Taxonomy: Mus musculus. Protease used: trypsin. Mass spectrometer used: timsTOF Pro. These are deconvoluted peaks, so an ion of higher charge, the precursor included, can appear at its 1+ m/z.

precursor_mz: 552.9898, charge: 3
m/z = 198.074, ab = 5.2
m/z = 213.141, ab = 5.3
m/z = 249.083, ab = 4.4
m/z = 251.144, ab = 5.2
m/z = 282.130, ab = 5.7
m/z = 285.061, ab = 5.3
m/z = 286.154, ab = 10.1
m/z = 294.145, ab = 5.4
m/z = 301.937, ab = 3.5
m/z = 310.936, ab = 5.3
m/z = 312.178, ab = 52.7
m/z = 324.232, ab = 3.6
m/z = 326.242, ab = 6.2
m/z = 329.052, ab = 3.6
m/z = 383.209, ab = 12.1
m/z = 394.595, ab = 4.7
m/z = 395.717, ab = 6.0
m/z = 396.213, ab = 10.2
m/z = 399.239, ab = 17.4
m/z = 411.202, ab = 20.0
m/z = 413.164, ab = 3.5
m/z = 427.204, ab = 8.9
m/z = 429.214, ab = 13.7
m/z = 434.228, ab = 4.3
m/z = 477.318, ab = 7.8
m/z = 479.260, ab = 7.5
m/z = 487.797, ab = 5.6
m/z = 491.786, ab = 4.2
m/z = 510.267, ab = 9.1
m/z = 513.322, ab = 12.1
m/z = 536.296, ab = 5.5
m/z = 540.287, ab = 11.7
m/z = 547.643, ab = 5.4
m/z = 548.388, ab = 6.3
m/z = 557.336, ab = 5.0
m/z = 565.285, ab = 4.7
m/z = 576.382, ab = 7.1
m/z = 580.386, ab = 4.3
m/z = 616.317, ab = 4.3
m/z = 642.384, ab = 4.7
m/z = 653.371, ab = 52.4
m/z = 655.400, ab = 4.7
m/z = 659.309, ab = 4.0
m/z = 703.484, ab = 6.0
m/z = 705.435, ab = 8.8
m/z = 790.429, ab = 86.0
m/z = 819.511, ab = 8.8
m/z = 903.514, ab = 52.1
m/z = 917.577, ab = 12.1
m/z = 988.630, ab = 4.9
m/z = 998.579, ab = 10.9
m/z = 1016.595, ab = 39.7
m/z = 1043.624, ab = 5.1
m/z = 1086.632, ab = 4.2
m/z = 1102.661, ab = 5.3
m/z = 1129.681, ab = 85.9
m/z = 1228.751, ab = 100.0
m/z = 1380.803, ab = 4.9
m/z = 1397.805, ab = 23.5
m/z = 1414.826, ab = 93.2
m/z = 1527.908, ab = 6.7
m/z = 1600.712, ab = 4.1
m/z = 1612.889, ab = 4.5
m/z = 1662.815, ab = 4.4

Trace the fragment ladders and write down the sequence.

Precursor m/z 552.9898, charge 3+, neutral mass 1655.948 Da.

y series, C-terminal residue first, counted from water plus a proton (19.018):
y2 312.178: +293.160 = a gap that fits H + R (order open)
y3 427.204: +115.026 = D
y4 540.287: +113.083 = L/I
y5 653.371: +113.084 = L/I
y6 790.429: +137.058 = H
y7 903.514: +113.085 = L/I
y8 1016.595: +113.081 = L/I
y9 1129.681: +113.086 = L/I
y10 1228.751: +99.070 = V
y11 1414.826: +186.075 = W
y12 1527.908: +113.082 = L/I
Between the last y ion and the whole peptide (MH+): 129.05 = E

Result: ELWVLLLHLLD{293.160}, incomplete where a mass is shown. Mass does not tell L from I, so L stands for either.

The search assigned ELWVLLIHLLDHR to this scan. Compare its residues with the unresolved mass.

- HR: calculated 293.160, observed 293.160
Calculated mass 1655.951 Da; observed 1655.948 Da.

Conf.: 99%
Annotated peaks: internal WV at 286.154, y2 at 312.178, internal VLL at 326.242, y6++ at 395.717, internal LWV at 399.239, b3-H2O at 411.202, y3 at 427.204, b3 at 429.214, internal LLIH at 477.318, internal HLLD at 479.260, b4-H2O at 510.267, y4 at 540.287, y5 at 653.371, y6 at 790.429, y7 at 903.514, y8-H2O at 998.579, y8 at 1016.595, y9 at 1129.681, y10 at 1228.751, y11-NH3 at 1397.805, y11 at 1414.826, y12 at 1527.908